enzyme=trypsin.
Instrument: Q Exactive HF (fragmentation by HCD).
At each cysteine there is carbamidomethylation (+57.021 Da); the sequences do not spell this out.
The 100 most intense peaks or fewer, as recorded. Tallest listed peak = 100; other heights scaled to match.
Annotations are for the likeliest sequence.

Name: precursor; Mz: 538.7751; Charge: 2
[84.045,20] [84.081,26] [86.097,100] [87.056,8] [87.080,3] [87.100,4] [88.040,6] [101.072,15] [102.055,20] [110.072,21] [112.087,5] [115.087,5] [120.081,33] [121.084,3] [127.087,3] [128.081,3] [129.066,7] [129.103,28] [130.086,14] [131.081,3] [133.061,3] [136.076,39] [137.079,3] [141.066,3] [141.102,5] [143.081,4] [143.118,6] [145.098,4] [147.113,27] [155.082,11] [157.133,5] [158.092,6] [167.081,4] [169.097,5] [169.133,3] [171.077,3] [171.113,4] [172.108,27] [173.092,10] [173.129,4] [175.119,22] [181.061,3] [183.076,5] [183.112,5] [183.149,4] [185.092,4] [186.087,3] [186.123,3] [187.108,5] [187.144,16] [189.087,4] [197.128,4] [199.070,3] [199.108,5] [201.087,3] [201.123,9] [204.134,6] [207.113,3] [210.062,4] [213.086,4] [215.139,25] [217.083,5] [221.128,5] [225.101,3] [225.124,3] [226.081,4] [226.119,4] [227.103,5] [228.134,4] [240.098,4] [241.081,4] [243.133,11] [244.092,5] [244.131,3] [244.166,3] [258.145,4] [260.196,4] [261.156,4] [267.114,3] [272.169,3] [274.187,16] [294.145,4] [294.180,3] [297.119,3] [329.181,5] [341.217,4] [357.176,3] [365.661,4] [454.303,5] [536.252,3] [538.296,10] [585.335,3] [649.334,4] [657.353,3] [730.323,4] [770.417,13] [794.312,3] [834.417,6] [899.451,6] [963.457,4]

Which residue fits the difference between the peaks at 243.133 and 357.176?
gap=114.043; residue=asparagine (N); residue mass=114.043

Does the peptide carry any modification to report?
Yes, modified as follows: oxidation on M6.

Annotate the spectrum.
175.119 is y1, 274.187 is y2, 536.252 is y4, 649.334 is y5, 834.417 is y7, 963.457 is y8, 243.133 is b2, 357.176 is b3, 158.092 is y1-NH3, 585.335 is y5-CH4SO, 770.417 is y7-CH4SO, 225.124 is b2-H2O, 215.139 is a2, 329.181 is a3, 84.045 is E-H2O immonium, 86.097 is L/I immonium, 87.056 is N immonium, 88.040 is D immonium, 102.055 is E immonium, 112.087 is R-NH3 immonium, 87.100 is L/I immonium isotope

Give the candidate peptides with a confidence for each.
{"IENALM(+15.99)DVR": 0.99}

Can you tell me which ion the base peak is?
That peak, m/z 86.097, is L/I immonium: the immonium ion of leucine or isoleucine.

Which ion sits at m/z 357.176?
m/z 357.176: b3, the first 3 residues (IEN), charge 1+.